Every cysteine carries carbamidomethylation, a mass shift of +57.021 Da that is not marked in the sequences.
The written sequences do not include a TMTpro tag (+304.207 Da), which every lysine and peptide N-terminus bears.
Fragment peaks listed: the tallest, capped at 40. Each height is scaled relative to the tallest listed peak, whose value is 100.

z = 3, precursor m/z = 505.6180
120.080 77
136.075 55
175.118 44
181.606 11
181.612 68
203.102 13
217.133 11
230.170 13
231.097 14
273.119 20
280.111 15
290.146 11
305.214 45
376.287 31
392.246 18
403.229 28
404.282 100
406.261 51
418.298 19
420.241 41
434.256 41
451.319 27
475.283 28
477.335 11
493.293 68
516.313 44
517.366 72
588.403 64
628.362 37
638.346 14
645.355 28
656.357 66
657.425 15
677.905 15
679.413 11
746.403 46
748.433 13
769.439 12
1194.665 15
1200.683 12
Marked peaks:
ion	m/z
y1+ +R	175.118
y2+ +D	290.146
y3+ +I	403.229
y4+ +L	516.313
y5+ +E	645.355
y6+ +T	746.403
b1+ +T	406.261
b2+ +S	493.293
b3+ +Y	656.357
b4+ +L	769.439
y2-NH3+	273.119
b2-H2O+	475.283
b3-H2O+	638.346
a3+	628.362
internal TE-CO	203.102
internal TE	231.097
immonium Y	136.075
tag ion	305.214
Shortlist:
1. TSYLTELIDR 0.99
Modifications: only the fixed ones; Elemental formula: C61[13C]7H112N14[15N]2O22; Calculated monoisotopic mass: 1513.8313 Da; Share of listed intensity explained: 47%; Bonds covered: 9 of 9; Residues whose order the peaks leave open: none

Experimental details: The sample was sourced from Homo sapiens. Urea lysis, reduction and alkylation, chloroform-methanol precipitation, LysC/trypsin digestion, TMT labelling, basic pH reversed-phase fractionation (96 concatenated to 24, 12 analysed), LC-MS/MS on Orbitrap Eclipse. Digestion protease: trypsin. Spectra were acquired by HCD fragmentation; the instrument was Orbitrap Eclipse.